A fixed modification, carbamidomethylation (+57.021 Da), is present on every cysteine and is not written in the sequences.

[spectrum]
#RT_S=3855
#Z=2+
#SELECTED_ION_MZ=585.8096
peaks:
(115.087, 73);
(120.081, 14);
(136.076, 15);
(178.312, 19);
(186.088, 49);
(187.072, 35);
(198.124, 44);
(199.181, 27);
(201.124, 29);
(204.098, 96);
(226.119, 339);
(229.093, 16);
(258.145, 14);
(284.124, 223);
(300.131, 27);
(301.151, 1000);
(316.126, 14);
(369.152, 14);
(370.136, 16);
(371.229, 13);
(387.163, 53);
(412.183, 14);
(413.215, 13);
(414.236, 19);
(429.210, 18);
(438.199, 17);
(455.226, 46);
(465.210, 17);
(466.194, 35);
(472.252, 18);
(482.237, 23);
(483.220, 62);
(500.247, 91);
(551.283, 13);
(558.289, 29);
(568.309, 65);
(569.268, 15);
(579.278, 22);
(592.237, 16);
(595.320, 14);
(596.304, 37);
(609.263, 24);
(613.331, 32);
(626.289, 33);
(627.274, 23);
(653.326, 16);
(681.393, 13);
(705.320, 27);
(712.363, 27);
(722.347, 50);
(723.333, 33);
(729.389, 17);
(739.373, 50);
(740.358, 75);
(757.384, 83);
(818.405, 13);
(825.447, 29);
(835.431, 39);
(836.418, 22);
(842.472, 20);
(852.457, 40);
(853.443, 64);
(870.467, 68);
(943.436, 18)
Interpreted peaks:
mz,ion
186.088,y2-H2O
187.072,y2-NH3
198.124,int(PQ-CO)
201.124,b2
204.098,y2
226.119,int(PQ)
229.093,int(NN)
258.145,int(LSG)
284.124,y3-NH3
300.131,int(NNA)
301.151,y3
316.126,int(SNN)
371.229,int(LSGL)
387.163,int(SNNA)
412.183,b4-NH3
413.215,int(NNAL)
414.236,y4
429.210,b4
472.252,a5
482.237,b5-H2O
483.220,b5-NH3
500.247,b5
558.289,y6
595.320,b6-H2O
596.304,b6-NH3
613.331,b6
729.389,a8
739.373,b8-H2O
740.358,b8-NH3
757.384,b8
842.472,a9
852.457,b9-H2O
853.443,b9-NH3
870.467,b9
Leading candidate: LSNNALSGLPQG
Match confidence: near certain, 99%
Formula: C49H83N15O18
Calculated monoisotopic mass: 1169.6041 Da
Precursor mass error: +0.5 ppm
Share of listed intensity explained: 78%
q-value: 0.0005
Protein: Carboxypeptidase N subunit 2 (CPN2, P22792)
Position in protein: 200-211
Species: Homo sapiens
Termini: one end was not made by the enzyme
Stretches of unproven order: L1-S2, S7-G8, Q11-G12

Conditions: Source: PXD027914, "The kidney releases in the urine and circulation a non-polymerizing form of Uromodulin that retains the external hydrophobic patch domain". Species: Homo sapiens. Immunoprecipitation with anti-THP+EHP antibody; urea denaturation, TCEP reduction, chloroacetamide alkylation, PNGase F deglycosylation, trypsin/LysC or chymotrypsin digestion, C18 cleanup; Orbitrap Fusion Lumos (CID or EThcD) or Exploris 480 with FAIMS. Experimental condition: method: Orbitrap Fusion Lumos, trypsin digest, EThcD. Proteins were digested with trypsin. Fragmented by HCD.